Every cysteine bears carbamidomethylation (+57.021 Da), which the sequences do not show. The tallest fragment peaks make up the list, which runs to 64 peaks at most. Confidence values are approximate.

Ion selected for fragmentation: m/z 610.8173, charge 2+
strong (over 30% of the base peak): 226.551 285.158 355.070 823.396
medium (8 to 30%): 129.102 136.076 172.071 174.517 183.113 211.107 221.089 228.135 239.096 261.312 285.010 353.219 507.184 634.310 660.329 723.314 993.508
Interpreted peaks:
* 660.329 = y6
* 823.396 = y7 +Y
* 993.508 = y9 +GI
* 228.135 = b2 +LN
* 285.158 = b3 +G
* 129.102 = y1-H2O
* 211.107 = b2-NH3
* 507.184 = internal-YDNN
* 136.076 = imm Y
Plausible peptides:
- LNGIYDNNVAK [90%]
Modified residues: none
Calculated mass: 1219.6197 Da
Mass error: +0.3 ppm
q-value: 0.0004
Residues the ladder does not order: L1-N2, D6-K11

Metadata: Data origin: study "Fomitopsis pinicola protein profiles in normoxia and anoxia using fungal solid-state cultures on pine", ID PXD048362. Species: Fomitopsis pinicola. The protease used was trypsin. The mass spectrometer used for acquisition was Orbitrap Exploris 480.